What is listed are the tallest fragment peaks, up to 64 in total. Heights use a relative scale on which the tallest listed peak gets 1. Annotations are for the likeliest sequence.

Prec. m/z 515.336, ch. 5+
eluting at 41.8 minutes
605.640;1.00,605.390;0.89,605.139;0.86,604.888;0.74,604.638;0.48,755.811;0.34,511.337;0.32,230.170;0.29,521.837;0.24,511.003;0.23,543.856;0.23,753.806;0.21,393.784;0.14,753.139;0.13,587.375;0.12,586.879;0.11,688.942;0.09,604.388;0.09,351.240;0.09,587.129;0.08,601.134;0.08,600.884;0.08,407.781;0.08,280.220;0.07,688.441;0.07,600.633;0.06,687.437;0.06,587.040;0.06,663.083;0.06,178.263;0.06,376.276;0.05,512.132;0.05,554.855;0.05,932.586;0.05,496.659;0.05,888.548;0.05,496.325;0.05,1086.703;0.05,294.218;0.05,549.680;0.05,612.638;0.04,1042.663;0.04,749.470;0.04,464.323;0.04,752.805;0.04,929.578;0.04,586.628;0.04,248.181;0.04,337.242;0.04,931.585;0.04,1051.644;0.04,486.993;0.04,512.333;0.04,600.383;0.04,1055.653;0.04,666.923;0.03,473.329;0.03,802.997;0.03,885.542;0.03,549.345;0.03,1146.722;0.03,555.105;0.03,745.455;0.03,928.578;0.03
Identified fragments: y1 (376.276), y6 (1086.703), y6^2+ (543.856), y8^3+ (511.003), y9^3+ (549.345), y10^3+ (587.040), b1^2+ (294.218), b2^2+ (351.240), b3^2+ (407.781), b4^2+ (464.323), b5 (1042.663), b5^2+ (521.837), b7^3+ (496.325), intact tag (230.170), b7^3+ iso1 (496.659), y8^3+ iso1 (511.337), y9^3+ iso1 (549.680), y10^3+ iso1 (587.375)
Proposed sequence: [TMT6plex]-K[TMT6plex]NILDSK[TMT6plex]PAANK[TMT6plex]K[TMT6plex], 90%
Mods: a TMT 6/10/11-plex tag on the N-terminus, a TMT 6/10/11-plex tag on K1, a TMT 6/10/11-plex tag on K7, a TMT 6/10/11-plex tag on K12 and a TMT 6/10/11-plex tag on K13; Elemental formula: C102[13C]20H211N24[15N]5O29; Calculated mass: 2571.6450 Da; Explained intensity: 24%; Bonds covered: 7 of 12

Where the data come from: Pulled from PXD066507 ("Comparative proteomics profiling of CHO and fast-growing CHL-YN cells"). Material from Cricetulus griseus was analysed. The digesting enzyme was trypsin. Instrument and fragmentation method: Orbitrap Fusion Lumos, HCD.